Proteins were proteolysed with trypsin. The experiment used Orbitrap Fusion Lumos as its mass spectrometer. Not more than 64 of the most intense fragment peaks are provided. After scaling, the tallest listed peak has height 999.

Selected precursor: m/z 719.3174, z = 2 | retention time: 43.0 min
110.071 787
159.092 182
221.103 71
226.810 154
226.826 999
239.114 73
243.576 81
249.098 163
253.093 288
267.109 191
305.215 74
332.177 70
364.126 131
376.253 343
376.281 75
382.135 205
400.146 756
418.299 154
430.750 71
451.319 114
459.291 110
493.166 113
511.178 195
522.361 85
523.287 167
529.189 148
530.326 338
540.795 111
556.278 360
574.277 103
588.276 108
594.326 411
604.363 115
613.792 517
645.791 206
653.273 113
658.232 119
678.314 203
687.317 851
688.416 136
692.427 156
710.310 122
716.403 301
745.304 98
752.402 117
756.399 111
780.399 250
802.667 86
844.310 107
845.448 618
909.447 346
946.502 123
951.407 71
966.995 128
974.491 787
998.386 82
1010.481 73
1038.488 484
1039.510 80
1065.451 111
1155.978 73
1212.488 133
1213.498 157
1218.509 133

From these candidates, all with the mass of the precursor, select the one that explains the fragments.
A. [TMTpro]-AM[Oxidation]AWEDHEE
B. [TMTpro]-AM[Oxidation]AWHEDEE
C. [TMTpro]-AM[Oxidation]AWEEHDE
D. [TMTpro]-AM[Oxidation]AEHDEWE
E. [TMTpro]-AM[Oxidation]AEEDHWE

Which one? C, [TMTpro]-AM[Oxidation]AWEEHDE. Matched b and y ions per candidate: 9 for A, 7 for B, 12 for C, 5 for D and 5 for E.

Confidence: 99%
Assigned peaks: {"imm(H)": 110.071, "imm(W)": 159.092, "cleaved tag": 305.215, "b1": 376.253, "y3-H2O": 382.135, "y3": 400.146, "b2-CH4SO": 459.291, "y4-H2O": 511.178, "b2": 523.287, "y4": 529.189, "b3-CH4SO": 530.326, "b7 2+": 588.276, "b3": 594.326, "b8 2+": 645.791, "y5": 658.232, "precursor-CH4SO 2+": 687.317, "precursor-H2O 2+": 710.310, "b4-CH4SO": 716.403, "b4": 780.399, "y6": 844.310, "b5-CH4SO": 845.448, "b5": 909.447, "b6-CH4SO": 974.491, "y8-CH4SO": 998.386, "b6": 1038.488}